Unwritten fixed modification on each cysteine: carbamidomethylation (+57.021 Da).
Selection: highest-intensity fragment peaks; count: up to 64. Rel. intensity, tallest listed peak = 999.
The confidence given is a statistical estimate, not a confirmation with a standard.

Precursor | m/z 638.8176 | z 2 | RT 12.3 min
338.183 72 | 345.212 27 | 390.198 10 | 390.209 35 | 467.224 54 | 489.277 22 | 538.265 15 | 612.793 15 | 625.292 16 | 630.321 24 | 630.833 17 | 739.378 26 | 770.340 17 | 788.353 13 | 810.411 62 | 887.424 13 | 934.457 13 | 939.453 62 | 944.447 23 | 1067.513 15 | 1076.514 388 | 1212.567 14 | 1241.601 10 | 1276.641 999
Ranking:
1. SIHEASYVGWK [0.99]
Elemental formula: C59H85N15O17; Monoisotopic mass: 1275.6248 Da; Precursor error: -3.2 ppm; Explained intensity: 42%; Backbone bonds with an ion: 8 of 10; Taxon: Saccharomyces cerevisiae
Explained peaks:
338.183: b3
390.209: y3
467.224: b4
489.277: y4
538.265: b5
625.292: b6
739.378: y6
770.340: b7-H2O
788.353: b7
810.411: y7
887.424: b8
939.453: y8
944.447: b9
1076.514: y9

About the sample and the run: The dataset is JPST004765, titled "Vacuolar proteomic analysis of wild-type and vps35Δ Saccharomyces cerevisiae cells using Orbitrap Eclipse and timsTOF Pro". Sample species: Saccharomyces cerevisiae. Vacuoles isolated from stationary-phase yeast cells; label-free LC-MS/MS acquired on Orbitrap Eclipse and timsTOF Pro for cross-validation. Experimental condition: strain: BY4741; material: isolated vacuoles; genotype: wild type; time: stationary phase. Protein cleavage by trypsin.